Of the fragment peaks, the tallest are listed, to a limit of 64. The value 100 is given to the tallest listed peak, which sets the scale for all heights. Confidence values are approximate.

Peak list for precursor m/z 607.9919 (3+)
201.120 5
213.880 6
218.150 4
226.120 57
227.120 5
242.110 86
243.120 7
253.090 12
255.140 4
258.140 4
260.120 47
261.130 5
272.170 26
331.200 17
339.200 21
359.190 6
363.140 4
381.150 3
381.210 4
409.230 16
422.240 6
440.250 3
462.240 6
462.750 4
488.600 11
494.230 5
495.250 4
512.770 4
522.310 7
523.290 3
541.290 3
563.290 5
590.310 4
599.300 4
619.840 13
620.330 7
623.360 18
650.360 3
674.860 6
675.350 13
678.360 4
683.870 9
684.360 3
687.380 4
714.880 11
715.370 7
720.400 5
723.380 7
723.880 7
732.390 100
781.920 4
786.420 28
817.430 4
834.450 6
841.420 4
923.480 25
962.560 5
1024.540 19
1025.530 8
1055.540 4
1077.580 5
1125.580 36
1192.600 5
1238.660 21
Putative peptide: TSAVPQITTHYTIHPR - very high
Modifications: none
Formula: C81H128N24O24
Monoisotopic mass: 1820.9533 Da
Share of listed intensity explained: 67%
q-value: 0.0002
From protein: Electron transfer flavoprotein-ubiquinone oxidoreductase, mitochondrial (Etfdh, Q6UPE1)
Protein positions: 35-50
Protein's organism: Rattus norvegicus
Neutral mass: 1820.954 Da
Specificity: one end was not made by the enzyme
Labelled peaks:
201.120 5 ?
213.880 6 ?
218.150 4 ?
226.120 57 ?
227.120 5 ?
242.110 86 b3-H2O
243.120 7 ?
253.090 12 ?
255.140 4 y2-NH3
258.140 4 ?
260.120 47 b3
261.130 5 ?
272.170 26 y2
331.200 17 ?
339.200 21 int(PQI)
359.190 6 b4
363.140 4 ?
381.150 3 ?
381.210 4 ?
409.230 16 y3
422.240 6 ?
440.250 3 int(PQIT)
462.240 6 y7^2+
462.750 4 ?
488.600 11 ?
494.230 5 ?
495.250 4 ?
512.770 4 y8^2+
522.310 7 y4
523.290 3 ?
541.290 3 ?
563.290 5 y9^2+
590.310 4 ?
599.300 4 ?
619.840 13 y10^2+
620.330 7 ?
623.360 18 y5
650.360 3 ?
674.860 6 y11-H2O^2+
675.350 13 y11-NH3^2+
678.360 4 ?
683.870 9 y11^2+
684.360 3 ?
687.380 4 ?
714.880 11 ?
715.370 7 ?
720.400 5 ?
723.380 7 y12-H2O^2+
723.880 7 y12-NH3^2+
732.390 100 y12^2+
781.920 4 y13^2+
786.420 28 y6
817.430 4 y14^2+
834.450 6 ?
841.420 4 ?
923.480 25 y7
962.560 5 ?
1024.540 19 y8
1025.530 8 ?
1055.540 4 ?
1077.580 5 ?
1125.580 36 y9
1192.600 5 ?
1238.660 21 y10

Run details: The sample originates from Rattus norvegicus. The enzyme used for digestion was trypsin. Acquisition was done on Q Exactive HF-X.